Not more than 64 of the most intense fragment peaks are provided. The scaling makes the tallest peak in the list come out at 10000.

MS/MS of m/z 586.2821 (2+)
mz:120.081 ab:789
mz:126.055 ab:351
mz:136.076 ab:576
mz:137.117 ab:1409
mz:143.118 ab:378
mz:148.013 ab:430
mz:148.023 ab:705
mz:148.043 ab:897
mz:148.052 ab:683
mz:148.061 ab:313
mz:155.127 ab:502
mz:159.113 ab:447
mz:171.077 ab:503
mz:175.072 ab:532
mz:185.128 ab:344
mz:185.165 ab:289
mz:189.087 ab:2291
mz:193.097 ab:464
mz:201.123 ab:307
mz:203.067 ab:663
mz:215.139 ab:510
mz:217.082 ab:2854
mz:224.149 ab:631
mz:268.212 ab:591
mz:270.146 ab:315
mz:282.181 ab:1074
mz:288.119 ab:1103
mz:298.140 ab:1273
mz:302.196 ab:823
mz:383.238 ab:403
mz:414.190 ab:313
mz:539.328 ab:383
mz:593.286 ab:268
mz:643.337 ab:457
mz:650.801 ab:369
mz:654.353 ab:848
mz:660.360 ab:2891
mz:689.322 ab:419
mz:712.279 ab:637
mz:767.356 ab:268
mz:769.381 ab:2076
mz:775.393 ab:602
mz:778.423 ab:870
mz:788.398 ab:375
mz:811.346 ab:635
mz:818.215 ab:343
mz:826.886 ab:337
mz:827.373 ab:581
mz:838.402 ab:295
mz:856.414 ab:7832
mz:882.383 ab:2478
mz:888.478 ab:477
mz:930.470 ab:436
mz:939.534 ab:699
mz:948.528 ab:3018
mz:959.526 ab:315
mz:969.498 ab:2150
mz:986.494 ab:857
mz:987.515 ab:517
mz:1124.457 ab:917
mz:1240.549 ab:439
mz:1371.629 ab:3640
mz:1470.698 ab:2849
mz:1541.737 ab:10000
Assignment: DSLSDDGVDLK[Label:13C(6)15N(2)]
Estimated confidence: 99%
PTMs: a heavy SILAC label on K11
Elemental formula: C41[13C]6H78N10[15N]2O22
Calculated monoisotopic mass: 1170.5496 Da
Precursor error: +0.1 ppm
Share of listed intensity explained: 26%
Backbone bonds with an ion: 8 of 10
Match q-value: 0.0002
Protein match: Tyrosine-protein kinase Lyn (LYN, P07948)
Residues: 10-20
Taxon: Homo sapiens
Precursor neutral mass: 1170.550 Da
Order not fixed by the main ion series: D1-S2, G7-V8
Peaks accounted for: y1-H2O (137.117); y1 (155.127); a2 (175.072); b2 (203.067); y2 (268.212); b3-H2O (298.140); y3 (383.238); y5 (539.328); y6 (654.353); y7 (769.381); y8-H2O (838.402); y8 (856.414); y9 (969.498)

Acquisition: The sample material stems from Homo sapiens. Experimental condition: strain: Jurkat T cells with heavy-labelled Raji B cells; material: PD-1-OST affinity-purified complexes from cell lysate; extract: Strep-Tactin affinity purification. Enzymatic digestion was performed using trypsin. Measured on Orbitrap Fusion Lumos. Fragment peaks have been charge-reduced to 1+ wherever their charge could be determined.